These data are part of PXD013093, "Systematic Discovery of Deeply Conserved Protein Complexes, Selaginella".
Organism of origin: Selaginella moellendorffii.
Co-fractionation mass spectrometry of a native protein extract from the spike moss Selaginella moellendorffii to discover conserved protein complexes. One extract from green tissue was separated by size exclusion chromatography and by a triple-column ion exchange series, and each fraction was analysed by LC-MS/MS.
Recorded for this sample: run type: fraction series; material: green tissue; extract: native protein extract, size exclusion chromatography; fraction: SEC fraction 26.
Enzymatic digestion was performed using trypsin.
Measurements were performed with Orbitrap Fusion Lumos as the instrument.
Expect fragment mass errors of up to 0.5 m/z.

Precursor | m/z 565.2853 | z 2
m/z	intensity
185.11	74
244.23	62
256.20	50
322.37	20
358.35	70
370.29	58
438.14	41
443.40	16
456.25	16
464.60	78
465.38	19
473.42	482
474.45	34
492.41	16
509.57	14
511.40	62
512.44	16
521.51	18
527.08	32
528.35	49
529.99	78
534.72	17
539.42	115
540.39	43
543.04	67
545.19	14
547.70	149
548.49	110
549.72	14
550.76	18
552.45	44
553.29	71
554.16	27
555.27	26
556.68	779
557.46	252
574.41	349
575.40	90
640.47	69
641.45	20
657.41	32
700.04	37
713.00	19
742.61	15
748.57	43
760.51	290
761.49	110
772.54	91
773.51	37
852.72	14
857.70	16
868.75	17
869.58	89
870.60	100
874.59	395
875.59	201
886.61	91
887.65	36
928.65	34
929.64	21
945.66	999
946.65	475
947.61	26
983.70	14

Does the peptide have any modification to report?
No.

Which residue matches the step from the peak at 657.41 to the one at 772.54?
Observed 115.13, residue mass 115.03, matched to aspartate (D).

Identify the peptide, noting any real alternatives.
AIANWTDNPK
Posterior probability: 99%

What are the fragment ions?
- 945.66: y8
- 556.68: prec-H2O^2
- 473.42: y4
- 946.65: y8 isotope
- 874.59: y7
- 574.41: y5
- 760.51: y6
- 875.59: y7 isotope
- 539.42: b5-NH3
- 761.49: y6 isotope
- 886.61: b8
- 772.54: b7
- 575.40: y5 isotope
- 869.58: b8-NH3
- 529.99: y9^2
- 358.35: y3
- 640.47: b6-NH3
- 244.23: y2
- 370.29: b4
- 256.20: b3
- 540.39: b5-NH3 isotope
- 773.51: b7 isotope
- 887.65: b8 isotope
- 928.65: y8-NH3
- 474.45: y4 isotope
- 657.41: b6
- 929.64: y8-NH3 isotope
- 641.45: b6-NH3 isotope

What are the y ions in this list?
y2, y3, y4, y5, y6, y7, y8 and y9.

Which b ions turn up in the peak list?
b3, b4, b6, b7 and b8.